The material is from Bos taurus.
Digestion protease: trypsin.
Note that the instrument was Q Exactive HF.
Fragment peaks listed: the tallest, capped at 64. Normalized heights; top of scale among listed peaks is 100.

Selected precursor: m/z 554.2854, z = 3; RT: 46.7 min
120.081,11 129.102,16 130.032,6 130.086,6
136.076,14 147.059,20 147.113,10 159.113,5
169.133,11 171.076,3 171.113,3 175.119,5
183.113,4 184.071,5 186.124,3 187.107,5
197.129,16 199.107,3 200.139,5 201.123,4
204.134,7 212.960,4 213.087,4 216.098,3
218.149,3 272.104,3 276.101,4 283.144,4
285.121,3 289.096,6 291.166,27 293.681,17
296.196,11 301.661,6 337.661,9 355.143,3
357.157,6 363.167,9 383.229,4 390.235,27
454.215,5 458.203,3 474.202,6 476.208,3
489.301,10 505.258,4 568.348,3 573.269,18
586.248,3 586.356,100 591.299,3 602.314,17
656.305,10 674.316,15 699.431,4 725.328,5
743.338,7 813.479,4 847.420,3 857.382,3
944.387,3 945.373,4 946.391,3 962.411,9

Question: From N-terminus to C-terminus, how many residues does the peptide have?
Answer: The peptide has 15 residues.

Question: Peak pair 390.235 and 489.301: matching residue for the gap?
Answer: The gap comes to 99.066. The residue that fits is valine (V), residue mass 99.068.

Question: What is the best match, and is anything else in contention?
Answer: TPC[+71.0371]TVTC[+71.0371]NIPVVSGK, almost certain

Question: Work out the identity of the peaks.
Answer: y6 = 586.356, y4 = 390.235, y3 = 291.166, b5 = 573.269, y6(2+) = 293.681, internal PV = 197.129, y1-H2O = 129.102, b6 = 674.316, internal PV-CO = 169.133, internal PVV = 296.196, b6-H2O = 656.305, y1 = 147.113, y5 = 489.301, b8 = 962.411, y2 = 204.134, y1-NH3 = 130.086, b4 = 474.202, internal C[+71.0371]N = 289.096, y2-NH3 = 187.107, internal PVVS = 383.229, internal TV-H2O = 183.113, b8-NH3 = 945.373, internal TV = 201.123, y8 = 813.479, internal C[+71.0371]T = 276.101, b8-H2O = 944.387, y2-H2O = 186.124, a2 = 171.113, y6-H2O = 568.348, b2 = 199.107, internal PC[+71.0371] = 272.104, b3-H2O = 355.143

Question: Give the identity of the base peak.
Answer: For m/z 586.356, the assignment is y6: the last 6 residues (PVVSGK), charge 1+.

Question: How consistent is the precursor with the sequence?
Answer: Calculated m/z 554.2847 implies an error of +1.2 ppm.